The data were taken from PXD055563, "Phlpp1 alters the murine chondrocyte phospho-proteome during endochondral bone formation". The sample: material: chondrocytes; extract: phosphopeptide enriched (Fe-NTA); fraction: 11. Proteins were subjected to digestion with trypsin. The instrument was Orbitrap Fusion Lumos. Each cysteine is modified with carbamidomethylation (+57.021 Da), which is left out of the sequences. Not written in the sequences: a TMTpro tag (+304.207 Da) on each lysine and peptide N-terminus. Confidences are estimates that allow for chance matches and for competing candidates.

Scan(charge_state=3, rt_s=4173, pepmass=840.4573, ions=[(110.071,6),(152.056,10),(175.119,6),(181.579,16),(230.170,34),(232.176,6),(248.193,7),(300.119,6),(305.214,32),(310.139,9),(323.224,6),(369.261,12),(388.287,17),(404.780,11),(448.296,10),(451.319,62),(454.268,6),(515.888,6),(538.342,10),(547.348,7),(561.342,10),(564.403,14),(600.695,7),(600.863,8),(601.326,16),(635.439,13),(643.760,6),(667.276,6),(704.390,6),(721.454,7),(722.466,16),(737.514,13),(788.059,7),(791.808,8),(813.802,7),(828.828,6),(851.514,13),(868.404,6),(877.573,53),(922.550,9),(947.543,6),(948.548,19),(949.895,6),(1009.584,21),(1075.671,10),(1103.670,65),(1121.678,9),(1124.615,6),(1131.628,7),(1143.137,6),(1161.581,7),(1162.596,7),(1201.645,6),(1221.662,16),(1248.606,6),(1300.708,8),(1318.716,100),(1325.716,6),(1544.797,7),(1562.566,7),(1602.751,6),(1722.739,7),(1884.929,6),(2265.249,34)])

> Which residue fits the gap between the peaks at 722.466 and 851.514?
That is a gap of 129.048, so it matches glutamate (E) (residue mass 129.043).

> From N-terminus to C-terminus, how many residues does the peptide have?
It contains 15 residues.

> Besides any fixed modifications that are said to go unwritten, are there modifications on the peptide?
Yes. Modification(s): phosphorylation on S3.

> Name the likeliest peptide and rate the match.
KAS[Phospho]PEPPDSAESALK, 0.99

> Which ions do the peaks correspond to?
451.319 (y1) | 564.403 (y2) | 635.439 (y3) | 722.466 (y4) | 851.514 (y5) | 922.550 (y6) | 1009.584 (y7) | 1124.615 (y8) | 1221.662 (y9) | 1318.716 (y10) | 1544.797 (y12) | 737.514 (b1) | 369.261 (b1^2+) | 404.780 (b2^2+) | 1201.645 (b5) | 601.326 (b5^2+) | 1884.929 (b12) | 1300.708 (y10-H2O) | 877.573 (b3-H3PO4) | 1103.670 (b5-H3PO4) | 600.863 (b6-H3PO4^2+) | 300.119 (internal PDS) | 310.139 (internal PPD) | 305.214 (intact tag)